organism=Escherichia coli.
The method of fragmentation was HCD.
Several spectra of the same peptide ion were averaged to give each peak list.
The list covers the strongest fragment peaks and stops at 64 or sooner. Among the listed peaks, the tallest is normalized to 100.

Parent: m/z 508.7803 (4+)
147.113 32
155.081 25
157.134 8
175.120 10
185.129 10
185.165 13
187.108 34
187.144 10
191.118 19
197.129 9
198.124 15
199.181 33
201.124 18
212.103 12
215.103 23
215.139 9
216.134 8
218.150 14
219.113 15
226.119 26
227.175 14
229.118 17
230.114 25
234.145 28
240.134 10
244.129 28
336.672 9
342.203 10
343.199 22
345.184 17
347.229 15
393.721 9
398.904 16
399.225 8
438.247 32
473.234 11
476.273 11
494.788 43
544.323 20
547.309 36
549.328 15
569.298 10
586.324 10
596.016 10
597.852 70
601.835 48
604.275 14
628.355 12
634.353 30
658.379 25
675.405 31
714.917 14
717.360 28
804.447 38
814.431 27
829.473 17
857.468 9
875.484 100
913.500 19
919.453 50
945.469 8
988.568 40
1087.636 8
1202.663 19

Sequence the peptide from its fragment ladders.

The precursor, m/z 508.7803 with charge state 4+, has neutral mass 2031.092 Da.

The y series is read from the C-terminus and starts from water plus a proton (19.018):
y1 147.113: +128.095 = K
y2 234.145: +87.032 = S
y3 347.229: +113.084 = L/I
y4 476.273: +129.044 = E
y5 547.309: +71.036 = A
y6 675.405: +128.096 = K
y7 804.447: +129.042 = E
y8 875.484: +71.037 = A
y9 988.568: +113.084 = L/I
y10 1087.636: +99.068 = V
y11 1202.663: +115.027 = D
Difference between MH+ and the last y ion: 829.44 = an unresolved gap

b-ion ladder, read starting at the N-terminus, from a single proton (1.007):
b ion 604.275: +603.268 = an unresolved gap
b ion 717.360: +113.085 = L/I
b ion 945.469: +228.109 = a gap that may be D + L/I, or E + V, or M + P (this step gives no order)

The complement of y 1202.663 lies 113.08 from b 717.360: L/I

Combined: <603.268>LLDVLAEKAELSK. These steps give only the mass of each gap. Each L may be isoleucine.

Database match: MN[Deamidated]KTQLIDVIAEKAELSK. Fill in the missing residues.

Gap 603.268 -> MN[Deamidated]KTQ (603.269)
Its calculated mass is 2031.092 Da, and the precursor gives 2031.092.

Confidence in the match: near certain, 99%
Fragment matches: 147.113: y1; 157.134: IA-CO internal; 185.129: IA internal; 187.108: DV-CO internal; 199.181: LI-CO internal; 201.124: LS internal; 212.103: TQ-H2O internal; 215.103: DV internal; 216.134: y2-H2O; 227.175: LI internal; 229.118: ID internal; 230.114: TQ internal; 234.145: y2; 244.129: N[Deamidated]K internal; 342.203: LID internal; 343.199: TQL internal; 347.229: y3; 393.721: y7-H2O++; 399.225: DVIA internal; 438.247: y8++; 473.234: N[Deamidated]KTQ internal; 476.273: y4; 494.788: y9++; 544.323: y10++; 547.309: y5; 596.016: y16+++; 601.835: y11++; 604.275: b5; 634.353: y17+++; 658.379: y12++; 675.405: y6; 714.917: y13++; 717.360: b6; 804.447: y7; 829.473: y15++; 857.468: y8-H2O; 875.484: y8; 945.469: b8; 988.568: y9; 1087.636: y10; 1202.663: y11